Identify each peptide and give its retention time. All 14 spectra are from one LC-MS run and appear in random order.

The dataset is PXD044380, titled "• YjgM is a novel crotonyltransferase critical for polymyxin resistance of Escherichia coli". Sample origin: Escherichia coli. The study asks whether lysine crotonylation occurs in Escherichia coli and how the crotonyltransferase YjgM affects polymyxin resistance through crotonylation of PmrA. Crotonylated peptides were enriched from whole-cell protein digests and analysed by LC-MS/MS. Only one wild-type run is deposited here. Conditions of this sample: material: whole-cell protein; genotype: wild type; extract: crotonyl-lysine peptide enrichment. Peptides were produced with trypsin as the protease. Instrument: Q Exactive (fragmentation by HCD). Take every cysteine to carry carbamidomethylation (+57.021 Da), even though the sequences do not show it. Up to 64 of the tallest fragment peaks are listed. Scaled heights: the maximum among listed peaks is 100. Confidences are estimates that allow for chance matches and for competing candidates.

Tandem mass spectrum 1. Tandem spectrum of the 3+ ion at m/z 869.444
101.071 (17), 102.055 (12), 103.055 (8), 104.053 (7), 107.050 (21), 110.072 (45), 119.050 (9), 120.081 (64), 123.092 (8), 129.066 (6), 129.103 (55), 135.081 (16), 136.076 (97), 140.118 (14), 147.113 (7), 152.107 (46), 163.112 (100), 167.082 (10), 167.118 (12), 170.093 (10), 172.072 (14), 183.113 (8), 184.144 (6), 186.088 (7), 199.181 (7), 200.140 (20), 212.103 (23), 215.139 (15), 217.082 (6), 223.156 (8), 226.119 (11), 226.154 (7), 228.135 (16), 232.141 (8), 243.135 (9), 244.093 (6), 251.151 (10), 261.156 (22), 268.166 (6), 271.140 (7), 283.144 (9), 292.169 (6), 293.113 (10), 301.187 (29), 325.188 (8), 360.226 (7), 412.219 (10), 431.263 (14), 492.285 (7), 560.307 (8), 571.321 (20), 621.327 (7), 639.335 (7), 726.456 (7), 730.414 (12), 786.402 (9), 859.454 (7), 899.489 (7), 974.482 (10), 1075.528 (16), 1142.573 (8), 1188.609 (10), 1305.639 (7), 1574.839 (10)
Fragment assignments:
102.06: a1
120.08: F immonium
129.10: y1-H2O
136.08: Y immonium
147.11: y1
215.14: a2
243.14: b2
261.16: y2
360.23: y3
431.26: y4
492.29: b4-H2O
560.31: y5
621.33: b5-H2O
639.34: b5
730.41: y7
786.40: b6
859.45: y8
899.49: b7
974.48: y9
1075.53: y10
1142.57: b9
1188.61: y11
1305.64: b10
Candidate: ELAK(cr)EFLENYLLTDEGLEAVNK (confidence 0.99)
Elution time: 53.9 minutes

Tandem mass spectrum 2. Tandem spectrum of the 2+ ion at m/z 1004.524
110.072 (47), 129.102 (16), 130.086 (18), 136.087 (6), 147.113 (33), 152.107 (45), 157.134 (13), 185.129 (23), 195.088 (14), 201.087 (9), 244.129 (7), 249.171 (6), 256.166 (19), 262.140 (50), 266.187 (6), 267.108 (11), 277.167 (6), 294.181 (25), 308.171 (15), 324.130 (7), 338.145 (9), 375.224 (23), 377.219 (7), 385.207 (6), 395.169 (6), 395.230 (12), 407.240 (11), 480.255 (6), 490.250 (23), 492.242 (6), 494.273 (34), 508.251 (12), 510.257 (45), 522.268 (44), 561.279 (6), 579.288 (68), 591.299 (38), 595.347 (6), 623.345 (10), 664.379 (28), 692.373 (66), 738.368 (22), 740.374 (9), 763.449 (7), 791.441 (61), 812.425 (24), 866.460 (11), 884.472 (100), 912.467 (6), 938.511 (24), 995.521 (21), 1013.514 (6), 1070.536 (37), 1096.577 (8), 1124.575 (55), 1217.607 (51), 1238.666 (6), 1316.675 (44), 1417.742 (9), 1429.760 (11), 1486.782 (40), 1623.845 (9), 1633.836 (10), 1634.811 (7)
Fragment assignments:
110.07: H immonium
129.10: y1-H2O
130.09: y1-NH3
147.11: y1
157.13: a2
185.13: b2
195.09: internal-HG
201.09: internal-AE
244.13: y2-H2O
256.17: b3
262.14: y2
266.19: internal-PK(cr)-CO
267.11: internal-EH
294.18: internal-PK(cr)
308.17: internal-HGI
324.13: internal-EHG
338.15: internal-AEH
375.22: y3
377.22: internal-PK(cr)T-H2O
385.21: b4
395.17: internal-AEHG
395.23: internal-PK(cr)T
407.24: internal-HGIV
490.25: y4
494.27: a5
510.26: internal-PK(cr)TD
522.27: b5
561.28: b6-H2O
579.29: b6
591.30: y5
623.35: internal-PK(cr)TDI
664.38: a7
692.37: b7
738.37: internal-PK(cr)TDID
763.45: a8
791.44: b8
812.43: y14(2+)
866.46: y7-H2O
884.47: y7
912.47: y16(2+)
938.51: b9
1013.51: y8
1070.54: y9
1096.58: a11
1124.58: b11
1217.61: y10
1316.68: y11
1417.74: b13
1429.76: y12
1486.78: y13
1623.85: y14
1633.84: b15
Candidate: ALAEHGIVFGEPK(cr)TDIDK (confidence 0.99)
Elution time: 28.3 minutes

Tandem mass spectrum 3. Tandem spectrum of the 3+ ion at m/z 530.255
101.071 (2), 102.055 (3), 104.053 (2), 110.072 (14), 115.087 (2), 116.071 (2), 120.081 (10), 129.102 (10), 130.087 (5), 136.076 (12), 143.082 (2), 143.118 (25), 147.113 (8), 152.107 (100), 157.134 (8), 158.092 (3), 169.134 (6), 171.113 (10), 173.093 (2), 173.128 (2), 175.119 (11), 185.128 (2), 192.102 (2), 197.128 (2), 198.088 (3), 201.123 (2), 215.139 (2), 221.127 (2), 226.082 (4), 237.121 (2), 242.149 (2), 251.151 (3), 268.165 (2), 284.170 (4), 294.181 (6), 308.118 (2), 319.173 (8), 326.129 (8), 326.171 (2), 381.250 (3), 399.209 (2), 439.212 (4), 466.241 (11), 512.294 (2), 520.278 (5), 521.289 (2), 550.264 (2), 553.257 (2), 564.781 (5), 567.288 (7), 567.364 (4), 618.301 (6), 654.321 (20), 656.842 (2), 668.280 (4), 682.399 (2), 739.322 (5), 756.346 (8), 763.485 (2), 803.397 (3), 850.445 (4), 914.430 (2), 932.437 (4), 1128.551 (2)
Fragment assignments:
104.05: M immonium
110.07: H immonium
120.08: F immonium
158.09: y1-NH3
175.12: y1
308.12: b3-H2O
319.17: y3
326.13: b3
439.21: b4
466.24: y4
550.26: y5-NH3
553.26: b5
567.29: y5
654.32: y6
668.28: b6
739.32: b7
850.45: y7
Candidate: GMHLNDAK(cr)STFGSR (confidence 0.99)
Elution time: 17.4 minutes

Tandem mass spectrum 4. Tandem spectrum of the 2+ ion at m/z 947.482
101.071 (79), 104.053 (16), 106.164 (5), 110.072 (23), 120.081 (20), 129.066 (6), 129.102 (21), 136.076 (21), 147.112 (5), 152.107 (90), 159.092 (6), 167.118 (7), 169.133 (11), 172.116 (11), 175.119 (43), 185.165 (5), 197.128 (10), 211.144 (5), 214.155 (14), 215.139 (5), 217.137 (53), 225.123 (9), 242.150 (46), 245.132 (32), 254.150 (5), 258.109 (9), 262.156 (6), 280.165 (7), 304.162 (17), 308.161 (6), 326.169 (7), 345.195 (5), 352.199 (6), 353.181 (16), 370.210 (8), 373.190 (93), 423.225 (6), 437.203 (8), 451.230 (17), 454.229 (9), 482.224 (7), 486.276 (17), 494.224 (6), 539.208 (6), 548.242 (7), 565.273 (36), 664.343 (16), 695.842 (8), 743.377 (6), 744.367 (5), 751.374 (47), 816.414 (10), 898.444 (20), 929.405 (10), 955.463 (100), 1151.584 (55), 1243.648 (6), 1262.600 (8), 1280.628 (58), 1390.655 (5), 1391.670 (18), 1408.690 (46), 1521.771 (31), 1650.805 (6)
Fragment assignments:
101.07: Q immonium
104.05: M immonium
120.08: F immonium
175.12: y1
214.16: internal-LQ-CO
217.14: a2
242.15: internal-LQ
245.13: b2
254.15: internal-K(cr)G
258.11: internal-QE
304.16: y2
308.16: internal-EK(cr)-H2O
326.17: internal-EK(cr)
345.20: a3
370.21: internal-QLQ
373.19: b3
451.23: y3
454.23: internal-QEK(cr)
486.28: b4
548.24: y4-NH3
565.27: y4
664.34: y5
695.84: y11-H2O(2+)
743.38: b6
751.37: y6
816.41: y13-H2O(2+)
898.44: y7
955.46: y8
1151.58: y9
1280.63: y10
1391.67: y11-NH3
1408.69: y11
1521.77: y12
Candidate: MLQLQEK(cr)GFSVNFER (confidence 0.99)
Elution time: 41.6 minutes

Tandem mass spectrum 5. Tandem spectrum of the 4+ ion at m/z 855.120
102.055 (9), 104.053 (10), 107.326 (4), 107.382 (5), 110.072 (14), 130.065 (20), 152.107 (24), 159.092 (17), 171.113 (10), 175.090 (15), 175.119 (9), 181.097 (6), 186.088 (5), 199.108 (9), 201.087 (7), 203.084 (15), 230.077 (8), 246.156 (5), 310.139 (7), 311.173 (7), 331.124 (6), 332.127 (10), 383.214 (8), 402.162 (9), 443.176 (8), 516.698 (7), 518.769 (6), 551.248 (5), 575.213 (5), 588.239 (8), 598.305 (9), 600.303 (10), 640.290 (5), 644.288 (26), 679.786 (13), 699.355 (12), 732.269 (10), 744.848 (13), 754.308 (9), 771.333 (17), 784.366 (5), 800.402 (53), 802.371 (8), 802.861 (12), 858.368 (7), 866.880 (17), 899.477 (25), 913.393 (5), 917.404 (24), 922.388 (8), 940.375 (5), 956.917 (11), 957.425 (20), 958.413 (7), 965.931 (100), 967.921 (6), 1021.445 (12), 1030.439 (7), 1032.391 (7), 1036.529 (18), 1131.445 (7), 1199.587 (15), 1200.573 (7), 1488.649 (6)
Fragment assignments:
102.06: E immonium
104.05: M immonium
110.07: H immonium
159.09: W immonium
171.11: internal-PT-CO
175.09: a2
175.12: y1
181.10: internal-PT-H2O
186.09: internal-NA
199.11: internal-PT
201.09: internal-AE
203.08: b2
230.08: internal-DN
246.16: y2
311.17: internal-NK(cr)
331.12: internal-TDN
332.13: b3
383.21: y3
402.16: internal-TDNA
443.18: internal-PTED
518.77: y9(2+)
575.21: b5
598.31: y5
600.30: y10(2+)
644.29: y17(3+)
679.79: b11(2+)
699.36: y6
744.85: y13(2+)
754.31: b6-NH3
771.33: b6
800.40: y7
858.37: y15-NH3(2+)
866.88: y15(2+)
899.48: y8
917.40: y16(2+)
956.92: y17-H2O(2+)
957.43: y17-H2O(2+)+i
965.93: y17(2+)
1021.45: y18-H2O(2+)
1036.53: y9
1199.59: y10
Candidate: MAEENK(cr)WTDNAEPTEDSSDYHVTTSQHAR (confidence 0.99)
Elution time: 18.1 minutes

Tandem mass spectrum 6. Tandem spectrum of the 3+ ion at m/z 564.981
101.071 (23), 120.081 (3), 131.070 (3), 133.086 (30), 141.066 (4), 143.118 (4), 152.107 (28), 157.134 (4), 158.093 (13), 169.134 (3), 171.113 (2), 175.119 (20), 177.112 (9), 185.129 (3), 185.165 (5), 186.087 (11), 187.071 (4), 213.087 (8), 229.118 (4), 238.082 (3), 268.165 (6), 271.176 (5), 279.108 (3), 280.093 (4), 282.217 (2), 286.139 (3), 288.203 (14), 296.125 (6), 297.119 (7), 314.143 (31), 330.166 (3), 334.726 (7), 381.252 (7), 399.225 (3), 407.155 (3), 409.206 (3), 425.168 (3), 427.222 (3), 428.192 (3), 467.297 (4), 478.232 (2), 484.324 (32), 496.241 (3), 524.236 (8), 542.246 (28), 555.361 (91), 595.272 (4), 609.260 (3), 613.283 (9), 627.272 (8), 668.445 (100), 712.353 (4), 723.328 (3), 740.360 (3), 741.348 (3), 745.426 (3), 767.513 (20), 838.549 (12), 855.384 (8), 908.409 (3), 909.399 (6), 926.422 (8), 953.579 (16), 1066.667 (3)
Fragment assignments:
101.07: Q immonium
143.12: internal-AV-CO
157.13: internal-LA-CO
158.09: a2
171.11: internal-AV
175.12: y1
185.13: internal-LA
186.09: b2
187.07: internal-DA
213.09: internal-PD
229.12: internal-LD
268.17: internal-AK(cr)
271.18: y2-NH3
286.14: internal-DAV
288.20: y2
297.12: b3-NH3
314.14: b3
330.17: internal-DTL
334.73: y5(2+)
381.25: internal-LAK(cr)
399.23: internal-LDAV
467.30: y3-NH3
484.32: y3
542.25: internal-PDTLD
555.36: y4
609.26: b6-H2O
613.28: internal-PDTLDA
627.27: b6
668.45: y5
723.33: b7-NH3
740.36: b7
745.43: y13-H2O(2+)
767.51: y6
838.55: y7
855.38: b8
908.41: b9-H2O
909.40: b9-NH3
926.42: b9
953.58: y8
1066.67: y9
Candidate: NAQPDTLDAVLAK(cr)LR (confidence 0.99)
Elution time: 50.1 minutes

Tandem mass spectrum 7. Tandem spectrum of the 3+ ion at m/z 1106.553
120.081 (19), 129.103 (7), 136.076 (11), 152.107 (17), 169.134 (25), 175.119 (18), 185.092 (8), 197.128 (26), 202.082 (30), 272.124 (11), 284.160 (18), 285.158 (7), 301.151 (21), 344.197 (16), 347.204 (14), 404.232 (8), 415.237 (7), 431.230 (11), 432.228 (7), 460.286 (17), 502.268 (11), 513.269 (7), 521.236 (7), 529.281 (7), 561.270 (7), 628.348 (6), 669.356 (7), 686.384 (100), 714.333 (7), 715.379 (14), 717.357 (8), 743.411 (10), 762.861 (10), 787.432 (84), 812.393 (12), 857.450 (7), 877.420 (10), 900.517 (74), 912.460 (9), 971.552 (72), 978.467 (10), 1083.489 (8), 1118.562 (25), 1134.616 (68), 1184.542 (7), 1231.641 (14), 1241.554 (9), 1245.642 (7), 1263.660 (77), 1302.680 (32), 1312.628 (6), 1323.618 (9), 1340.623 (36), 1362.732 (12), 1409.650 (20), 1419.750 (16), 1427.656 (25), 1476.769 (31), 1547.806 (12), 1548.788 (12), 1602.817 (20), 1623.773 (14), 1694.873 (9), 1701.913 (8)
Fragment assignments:
120.08: F immonium
136.08: Y immonium
169.13: internal-PV-CO
175.12: y1
185.09: internal-SP
197.13: internal-PV
202.08: b2
284.16: internal-VSP
285.16: internal-AGGV
301.15: b3
344.20: internal-PVF
347.20: y3
415.24: internal-PVFA
431.23: internal-SPVF
460.29: y4
521.24: b5
529.28: internal-PVFAGG
669.36: y6-NH3
686.38: y6
714.33: b13(2+)
717.36: b6
762.86: b14(2+)
787.43: y7
812.39: b15(2+)
877.42: b16-NH3(2+)
900.52: y8
971.55: y9
978.47: b19(2+)
1083.49: b9
1134.62: y10
1184.54: b10
1241.55: b11
1245.64: y11-H2O
1263.66: y11
1312.63: a12
1340.62: b12
1362.73: y12
1409.65: b13-H2O
1419.75: y13
1427.66: b13
1476.77: y14
1547.81: y15
1623.77: b15
1694.87: y16
Candidate: SNVYGK(cr)NHDTGVSPVFAGGVEYAITPEIATR (confidence 0.99)
Elution time: 41.1 minutes

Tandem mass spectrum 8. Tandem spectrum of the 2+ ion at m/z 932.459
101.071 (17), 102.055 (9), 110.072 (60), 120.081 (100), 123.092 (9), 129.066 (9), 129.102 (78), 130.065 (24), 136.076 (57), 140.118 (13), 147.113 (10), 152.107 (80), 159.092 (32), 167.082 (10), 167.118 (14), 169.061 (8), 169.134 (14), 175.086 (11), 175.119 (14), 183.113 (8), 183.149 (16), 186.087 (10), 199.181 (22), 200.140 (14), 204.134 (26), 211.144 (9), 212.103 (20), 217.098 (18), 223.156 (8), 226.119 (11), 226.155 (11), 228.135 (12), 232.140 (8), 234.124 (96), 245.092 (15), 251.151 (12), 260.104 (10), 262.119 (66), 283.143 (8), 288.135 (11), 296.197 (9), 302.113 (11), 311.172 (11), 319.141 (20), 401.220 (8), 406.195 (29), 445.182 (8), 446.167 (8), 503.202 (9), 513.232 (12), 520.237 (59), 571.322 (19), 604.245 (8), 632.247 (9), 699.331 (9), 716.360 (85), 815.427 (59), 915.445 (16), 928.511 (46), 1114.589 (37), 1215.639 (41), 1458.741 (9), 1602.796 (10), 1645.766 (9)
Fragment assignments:
120.08: F immonium
129.10: y1-H2O
147.11: y1
159.09: W immonium
204.13: y2
234.12: a2
245.09: b2-NH3
262.12: b2
288.14: internal-WT
296.20: internal-VK(cr)
302.11: b3-NH3
311.17: internal-K(cr)N
319.14: b3
401.22: internal-TWL
406.20: y4
445.18: b5-H2O
446.17: b5-NH3
513.23: internal-K(cr)NSD
520.24: y5
632.25: b6-NH3
699.33: y6-NH3
716.36: y6
815.43: y7
928.51: y8
1114.59: y9
1215.64: y10
1602.80: y14
Candidate: NFGSGWTWLVK(cr)NSDGK (confidence 0.99)
Elution time: 45.4 minutes

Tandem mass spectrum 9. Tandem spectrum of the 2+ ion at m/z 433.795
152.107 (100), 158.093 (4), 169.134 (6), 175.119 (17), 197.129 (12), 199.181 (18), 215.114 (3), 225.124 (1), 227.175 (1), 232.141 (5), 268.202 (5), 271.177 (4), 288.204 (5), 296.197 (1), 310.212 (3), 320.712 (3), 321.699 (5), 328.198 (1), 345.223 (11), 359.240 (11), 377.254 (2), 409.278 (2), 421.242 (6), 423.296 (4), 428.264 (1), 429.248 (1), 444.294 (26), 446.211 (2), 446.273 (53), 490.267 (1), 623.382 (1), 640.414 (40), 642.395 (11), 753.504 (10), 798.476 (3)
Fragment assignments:
158.09: y1-NH3
175.12: y1
199.18: a2
215.11: y2-NH3
227.18: b2
232.14: y2
320.71: y5(2+)
328.20: y3-NH3
345.22: y3
377.25: y6(2+)
409.28: internal-LK(cr)V
423.30: b3
444.29: y4
623.38: y5-NH3
640.41: y5
753.50: y6
Candidate: LLK(cr)VLGR (confidence 0.99)
Elution time: 22.4 minutes

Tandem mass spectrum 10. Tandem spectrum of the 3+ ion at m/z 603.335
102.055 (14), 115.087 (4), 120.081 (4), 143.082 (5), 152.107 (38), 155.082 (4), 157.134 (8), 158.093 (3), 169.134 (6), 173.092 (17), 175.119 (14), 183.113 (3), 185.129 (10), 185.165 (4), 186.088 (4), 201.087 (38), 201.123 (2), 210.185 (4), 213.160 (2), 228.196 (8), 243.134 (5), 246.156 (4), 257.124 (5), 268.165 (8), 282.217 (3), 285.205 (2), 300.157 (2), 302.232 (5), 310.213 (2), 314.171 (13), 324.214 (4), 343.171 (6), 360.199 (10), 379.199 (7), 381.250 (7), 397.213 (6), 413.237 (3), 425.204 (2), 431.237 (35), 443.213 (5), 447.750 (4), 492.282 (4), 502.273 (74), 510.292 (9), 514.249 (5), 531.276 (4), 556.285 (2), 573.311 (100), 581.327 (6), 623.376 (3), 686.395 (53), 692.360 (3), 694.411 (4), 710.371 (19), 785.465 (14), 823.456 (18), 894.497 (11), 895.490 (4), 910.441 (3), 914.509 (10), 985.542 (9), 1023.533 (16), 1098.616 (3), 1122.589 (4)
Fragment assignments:
102.06: E immonium
115.09: internal-AA-CO
143.08: internal-AA
157.13: internal-LA-CO
158.09: y1-NH3
173.09: a2
175.12: y1
185.13: internal-LA
185.17: internal-VL-CO
186.09: internal-AN
201.09: b2
213.16: internal-VL
243.13: internal-EL
246.16: y2
257.12: internal-AAN
268.17: internal-AK(cr)
282.22: internal-K(cr)L-CO
300.16: internal-AEV
310.21: internal-K(cr)L
314.17: b3
343.17: y3-NH3
360.20: y3
381.25: internal-AK(cr)L
413.24: internal-LAEV
425.20: b4-H2O
431.24: y4
443.21: b4
447.75: b8(2+)
502.27: y5
510.29: internal-LEAK(cr)
514.25: b5
556.29: y6-NH3
573.31: y6
686.40: y7
692.36: b6-H2O
710.37: b6
785.47: y8
823.46: b7
894.50: b8
914.51: y9
985.54: y10
1023.53: b9
Candidate: AELEAK(cr)LAEVLAAANAR (confidence 0.99)
Elution time: 54.1 minutes

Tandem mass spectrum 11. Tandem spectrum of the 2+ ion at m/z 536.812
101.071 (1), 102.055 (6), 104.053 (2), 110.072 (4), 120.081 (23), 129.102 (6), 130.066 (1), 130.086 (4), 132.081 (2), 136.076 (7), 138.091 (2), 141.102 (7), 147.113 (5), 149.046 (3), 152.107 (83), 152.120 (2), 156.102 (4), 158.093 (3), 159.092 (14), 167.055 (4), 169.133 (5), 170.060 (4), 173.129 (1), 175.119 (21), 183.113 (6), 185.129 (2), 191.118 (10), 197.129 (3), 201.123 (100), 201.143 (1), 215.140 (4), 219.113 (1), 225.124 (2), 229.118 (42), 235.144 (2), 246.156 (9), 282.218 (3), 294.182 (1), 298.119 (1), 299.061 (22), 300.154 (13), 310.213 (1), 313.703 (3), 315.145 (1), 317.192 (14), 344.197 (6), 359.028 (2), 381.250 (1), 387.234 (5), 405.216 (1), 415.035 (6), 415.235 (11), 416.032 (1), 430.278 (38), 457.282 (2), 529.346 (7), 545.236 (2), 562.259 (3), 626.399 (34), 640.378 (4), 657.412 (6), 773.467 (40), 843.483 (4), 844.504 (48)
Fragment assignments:
120.08: F immonium
158.09: y1-NH3
175.12: y1
185.13: internal-LA
191.12: internal-AF-CO
201.12: a2
219.11: internal-AF
229.12: b2
246.16: y2
282.22: internal-K(cr)L-CO
300.15: b3
310.21: internal-K(cr)L
313.70: y5(2+)
317.19: y3
344.20: internal-FK(cr)
381.25: internal-K(cr)LA
387.23: y6(2+)
415.24: internal-AFK(cr)
430.28: y4
457.28: internal-FK(cr)L
626.40: y5
773.47: y6
844.50: y7
Candidate: DLAFK(cr)LAAR (confidence 0.99)
Elution time: 32.8 minutes

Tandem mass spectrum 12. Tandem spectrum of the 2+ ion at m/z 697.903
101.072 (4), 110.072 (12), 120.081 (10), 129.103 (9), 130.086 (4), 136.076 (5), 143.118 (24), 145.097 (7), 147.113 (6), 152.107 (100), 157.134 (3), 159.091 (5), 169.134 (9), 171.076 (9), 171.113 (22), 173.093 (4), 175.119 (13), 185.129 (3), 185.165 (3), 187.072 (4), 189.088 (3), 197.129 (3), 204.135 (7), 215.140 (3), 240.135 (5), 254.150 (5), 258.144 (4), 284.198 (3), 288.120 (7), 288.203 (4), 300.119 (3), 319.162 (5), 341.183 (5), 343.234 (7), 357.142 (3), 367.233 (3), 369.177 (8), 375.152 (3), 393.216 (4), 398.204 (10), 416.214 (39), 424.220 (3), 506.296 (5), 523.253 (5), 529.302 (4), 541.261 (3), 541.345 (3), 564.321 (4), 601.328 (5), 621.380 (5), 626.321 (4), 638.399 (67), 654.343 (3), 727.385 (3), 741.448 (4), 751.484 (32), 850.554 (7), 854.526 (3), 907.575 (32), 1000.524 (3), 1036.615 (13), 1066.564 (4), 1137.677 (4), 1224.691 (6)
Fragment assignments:
143.12: a2
171.08: internal-ST-H2O
171.11: b2
175.12: y1
187.07: internal-EG
189.09: internal-ST
240.14: b3-H2O
254.15: internal-GK(cr)
258.14: b3
288.12: internal-TEG
288.20: y2
341.18: b4-H2O
367.23: internal-GK(cr)L
375.15: internal-STEG
541.35: y4
626.32: b7-H2O
638.40: y5
751.48: y6
850.55: y7
907.58: y8
1036.62: y9
1224.69: y11
Candidate: GISTEGVLPGK(cr)LR (confidence 0.99)
Elution time: 29.9 minutes

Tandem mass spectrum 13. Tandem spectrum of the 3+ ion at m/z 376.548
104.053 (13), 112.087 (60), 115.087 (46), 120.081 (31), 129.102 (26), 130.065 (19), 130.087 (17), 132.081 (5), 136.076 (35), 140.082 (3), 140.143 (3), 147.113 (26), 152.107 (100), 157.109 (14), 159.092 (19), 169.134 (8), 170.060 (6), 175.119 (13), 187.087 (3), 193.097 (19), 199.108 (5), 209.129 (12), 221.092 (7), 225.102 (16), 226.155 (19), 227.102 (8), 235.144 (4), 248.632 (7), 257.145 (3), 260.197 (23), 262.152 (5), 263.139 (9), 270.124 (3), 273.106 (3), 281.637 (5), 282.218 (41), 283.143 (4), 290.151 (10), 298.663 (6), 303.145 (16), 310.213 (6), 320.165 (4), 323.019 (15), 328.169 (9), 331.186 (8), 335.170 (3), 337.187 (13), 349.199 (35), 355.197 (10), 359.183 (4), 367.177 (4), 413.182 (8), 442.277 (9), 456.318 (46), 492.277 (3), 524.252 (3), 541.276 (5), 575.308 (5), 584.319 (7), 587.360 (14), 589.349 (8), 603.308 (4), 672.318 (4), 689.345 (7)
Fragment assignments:
104.05: M immonium
129.10: y1-H2O
130.09: y1-NH3
147.11: y1
159.09: W immonium
209.13: b2-NH3
226.16: b2
260.20: y2
337.19: b3-H2O
355.20: b3
413.18: internal-PEW
456.32: y3
524.25: b4-NH3
541.28: b4
587.36: y4
672.32: b5
Candidate: KPEWMK(cr)IK (confidence 0.99)
Elution time: 16.4 minutes

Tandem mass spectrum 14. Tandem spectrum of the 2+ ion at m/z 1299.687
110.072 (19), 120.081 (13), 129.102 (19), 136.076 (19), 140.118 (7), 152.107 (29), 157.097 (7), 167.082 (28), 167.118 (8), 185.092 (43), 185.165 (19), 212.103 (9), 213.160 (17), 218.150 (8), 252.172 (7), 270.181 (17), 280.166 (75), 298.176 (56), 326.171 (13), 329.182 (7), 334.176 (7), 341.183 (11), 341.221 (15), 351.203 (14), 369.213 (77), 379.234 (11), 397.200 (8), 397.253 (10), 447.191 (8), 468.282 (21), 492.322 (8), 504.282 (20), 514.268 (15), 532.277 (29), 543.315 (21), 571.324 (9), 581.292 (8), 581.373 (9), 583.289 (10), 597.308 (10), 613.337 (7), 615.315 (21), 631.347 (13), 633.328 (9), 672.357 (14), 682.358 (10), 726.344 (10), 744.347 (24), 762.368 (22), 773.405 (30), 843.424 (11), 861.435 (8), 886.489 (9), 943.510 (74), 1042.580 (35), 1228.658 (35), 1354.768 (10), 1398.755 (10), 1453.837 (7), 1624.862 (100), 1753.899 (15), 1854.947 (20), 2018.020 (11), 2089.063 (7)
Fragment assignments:
129.10: y1-H2O
136.08: Y immonium
185.17: a2
213.16: b2
218.15: y2
270.18: internal-VGL
280.17: internal-IPS-H2O
298.18: internal-IPS
326.17: internal-PEV
329.18: y3-H2O
369.21: internal-PSIA
379.23: b4-H2O
492.32: b5-H2O
532.28: internal-PSIAY
543.32: y4
583.29: internal-PEVAW
633.33: internal-PSIAYT
672.36: y5
682.36: internal-PEVAWV
773.41: y6
886.49: y7
943.51: y8
1042.58: y9
1228.66: y10
1398.76: y12
1624.86: y14
1753.90: y15
1854.95: y16
2018.02: y17
2089.06: y18
Candidate: VIPSIAYTEPEVAWVGLTEK(cr)EAK (confidence 0.99)
Elution time: 50.3 minutes